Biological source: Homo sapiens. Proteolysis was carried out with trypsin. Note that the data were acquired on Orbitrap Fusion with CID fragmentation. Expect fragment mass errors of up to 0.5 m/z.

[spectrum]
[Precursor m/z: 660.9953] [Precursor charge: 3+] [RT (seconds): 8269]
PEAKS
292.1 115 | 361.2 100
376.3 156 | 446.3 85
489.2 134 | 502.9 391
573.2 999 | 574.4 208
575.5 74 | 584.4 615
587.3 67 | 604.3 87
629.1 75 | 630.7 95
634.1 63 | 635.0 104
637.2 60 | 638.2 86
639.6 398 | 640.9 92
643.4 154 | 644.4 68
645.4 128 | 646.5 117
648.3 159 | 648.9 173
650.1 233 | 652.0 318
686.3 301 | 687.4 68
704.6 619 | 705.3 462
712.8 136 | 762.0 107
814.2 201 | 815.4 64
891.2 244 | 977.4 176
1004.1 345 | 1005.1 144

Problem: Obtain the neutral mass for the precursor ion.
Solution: The expression (m/z − 1.00728) × 3 evaluates to 1979.964 Da.

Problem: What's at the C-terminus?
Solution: Residue: arginine (R).

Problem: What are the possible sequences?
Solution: [+229.1629]-ENGTMEIYQLPDWR
Confidence: 0.99
Could also be: -

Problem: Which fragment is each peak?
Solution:
573.2: y4
704.6: b10 2+
584.4: b8 2+
502.9: b7 2+
1004.1: b7
686.3: y5
891.2: b6
574.4: y4 isotope
814.2: y6
977.4: y7
648.3: b9 2+
1005.1: b7 isotope
489.2: y7 2+
762.0: b5
361.2: y2
446.3: b6 2+
687.4: y5 isotope
815.4: y6 isotope

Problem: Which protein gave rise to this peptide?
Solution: Cleavage and polyadenylation specificity factor subunit 1 (CPSF1, Q10570), residues 790 to 803.

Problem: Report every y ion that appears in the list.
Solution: y2, y4, y5, y6 and y7.

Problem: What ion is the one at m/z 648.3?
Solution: m/z 648.3 is assigned as b9 2+, that is, the first 9 residues (ENGTMEIYQ), charge 2+.

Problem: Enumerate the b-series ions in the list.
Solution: b5, b6, b7, b8, b9 and b10.